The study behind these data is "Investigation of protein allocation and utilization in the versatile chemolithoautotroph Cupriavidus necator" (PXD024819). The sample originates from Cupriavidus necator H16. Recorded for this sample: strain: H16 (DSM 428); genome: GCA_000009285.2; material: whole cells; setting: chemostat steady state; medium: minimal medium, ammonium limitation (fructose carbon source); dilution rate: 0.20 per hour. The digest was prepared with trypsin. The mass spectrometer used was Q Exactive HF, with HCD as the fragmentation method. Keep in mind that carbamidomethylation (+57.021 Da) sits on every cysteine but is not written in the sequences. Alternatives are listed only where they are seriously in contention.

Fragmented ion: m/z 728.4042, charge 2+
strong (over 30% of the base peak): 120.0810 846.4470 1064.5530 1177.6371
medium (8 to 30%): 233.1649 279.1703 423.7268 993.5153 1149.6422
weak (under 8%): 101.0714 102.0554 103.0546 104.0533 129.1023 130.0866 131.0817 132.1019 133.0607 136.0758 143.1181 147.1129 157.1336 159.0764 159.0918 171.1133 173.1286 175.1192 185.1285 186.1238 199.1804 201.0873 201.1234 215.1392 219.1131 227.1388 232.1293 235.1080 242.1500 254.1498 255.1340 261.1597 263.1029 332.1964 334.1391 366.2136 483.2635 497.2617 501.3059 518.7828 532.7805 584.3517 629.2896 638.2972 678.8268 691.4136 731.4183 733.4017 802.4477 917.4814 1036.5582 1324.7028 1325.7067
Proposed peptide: RISGGIFDFALFL
Est. probability: 99%
Close rivals: -
Mods: none | Chemical formula: C71H106N16O17 | Precursor error: +1.1 ppm | Intensity explained: 83% | Cleavages seen: 7 of 12 | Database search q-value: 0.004 | From protein: Malate synthase (aceB, Q0K9K7) | Residues: 180-192 | Observed mass: 1454.794 Da | Specificity: one end was not made by the enzyme | Residues whose order the peaks leave open: R1-I6
Fragment assignments: 120.0810 Imm-F, 132.1019 y1, 143.1181 int GI-28, 157.1336 int AL-28, 171.1133 int GI, 173.1286 int IS-28, 185.1285 int AL, 201.1234 int IS, 219.1131 int FA, 235.1080 int FD-28, 261.1597 y2-18, 263.1029 int FD, 279.1703 y2, 332.1964 int FAL, 334.1391 int DFA, 366.2136 b7^2, 423.7268 b8^2, 497.2617 b9^2, 532.7805 b10^2, 584.3517 b6, 731.4183 b7, 846.4470 b8, 993.5153 b9, 1036.5582 a10, 1064.5530 b10, 1149.6422 a11, 1177.6371 b11, 1324.7028 b12, 1325.7067 b12 M+1